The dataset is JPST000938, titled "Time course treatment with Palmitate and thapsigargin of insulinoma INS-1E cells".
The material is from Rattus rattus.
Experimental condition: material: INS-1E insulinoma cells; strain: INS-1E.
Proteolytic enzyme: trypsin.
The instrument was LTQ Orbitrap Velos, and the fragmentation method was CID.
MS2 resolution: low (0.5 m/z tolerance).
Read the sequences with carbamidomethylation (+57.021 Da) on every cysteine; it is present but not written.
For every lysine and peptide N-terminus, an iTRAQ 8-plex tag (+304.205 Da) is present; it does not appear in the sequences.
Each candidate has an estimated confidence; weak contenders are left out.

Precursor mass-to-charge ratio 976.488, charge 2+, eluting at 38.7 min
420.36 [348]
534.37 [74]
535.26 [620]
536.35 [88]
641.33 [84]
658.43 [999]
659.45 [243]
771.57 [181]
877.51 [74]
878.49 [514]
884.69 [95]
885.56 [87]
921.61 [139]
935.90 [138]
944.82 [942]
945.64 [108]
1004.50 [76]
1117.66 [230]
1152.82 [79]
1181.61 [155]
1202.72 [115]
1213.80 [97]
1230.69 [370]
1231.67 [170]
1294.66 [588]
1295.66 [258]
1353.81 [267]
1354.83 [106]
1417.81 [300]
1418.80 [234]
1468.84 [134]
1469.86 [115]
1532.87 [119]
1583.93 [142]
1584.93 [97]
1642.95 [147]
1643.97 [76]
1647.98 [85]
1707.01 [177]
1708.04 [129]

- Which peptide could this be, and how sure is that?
  1. DDNSGQM[Oxidation]LLPLSDAR: 99%

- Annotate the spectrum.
  658.43 (y6+), 535.26 (b2+), 1294.66 (b9+), 420.36 (b1+), 1417.81 (y13+), 1295.66 (b9+ isotope), 659.45 (y6+ isotope), 1418.80 (y13+ isotope), 771.57 (y7+), 1707.01 (b13+), 1181.61 (b8+), 921.61 (b6+), 1708.04 (b13+ isotope), 1532.87 (y14+), 884.69 (y8+), 536.35 (b2+ isotope), 641.33 (y6-NH3+)

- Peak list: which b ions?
  b1, b2, b6, b8, b9 and b13.

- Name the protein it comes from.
  Plectin (Plec, P30427, Rattus norvegicus), residues 4007 to 4021.

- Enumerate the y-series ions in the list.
  y6, y7, y8, y13 and y14.

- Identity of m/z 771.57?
  You are looking at y7+ at m/z 771.57, which corresponds to the last 7 residues (LPLSDAR), charge 1+.